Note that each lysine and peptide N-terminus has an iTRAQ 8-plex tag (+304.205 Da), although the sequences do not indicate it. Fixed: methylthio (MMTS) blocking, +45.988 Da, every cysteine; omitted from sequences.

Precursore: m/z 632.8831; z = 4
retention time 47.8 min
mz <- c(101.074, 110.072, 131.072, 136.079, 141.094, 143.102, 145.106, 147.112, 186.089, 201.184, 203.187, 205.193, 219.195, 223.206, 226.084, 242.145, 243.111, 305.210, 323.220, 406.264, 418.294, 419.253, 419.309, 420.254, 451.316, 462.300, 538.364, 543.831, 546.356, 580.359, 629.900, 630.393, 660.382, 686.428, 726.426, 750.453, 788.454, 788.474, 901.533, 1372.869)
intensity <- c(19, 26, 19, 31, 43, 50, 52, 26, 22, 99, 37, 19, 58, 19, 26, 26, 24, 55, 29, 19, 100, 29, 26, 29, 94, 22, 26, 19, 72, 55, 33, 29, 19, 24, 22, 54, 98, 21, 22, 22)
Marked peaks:
  305.21 cleaved tag
  418.29 b_1
  420.25 y_8^3
  451.32 y_1
  546.36 b_2
  580.36 y_7^2
  629.90 y_8^2
  660.38 b_3
  686.43 y_9^2
  750.45 y_11^2
  788.45 b_4
  901.53 b_5
ID: LQNQLQGAIVIERPNVK
Probability: 99%
Theoretical neutral mass: 2527.5060 Da; Mass error: -1.1 ppm; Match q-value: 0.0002; From protein: Vacuolar protein sorting-associated protein 4B (VPS4B, O75351); Position in protein: 116-132; Order taken from the database: G7-A8, I11-V16

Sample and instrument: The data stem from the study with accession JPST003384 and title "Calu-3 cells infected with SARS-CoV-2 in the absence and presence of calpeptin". Source species: Homo sapiens. The sample: strain: Calu-3; material: cells. The digesting enzyme was trypsin. Spectrometer: TripleTOF 5600.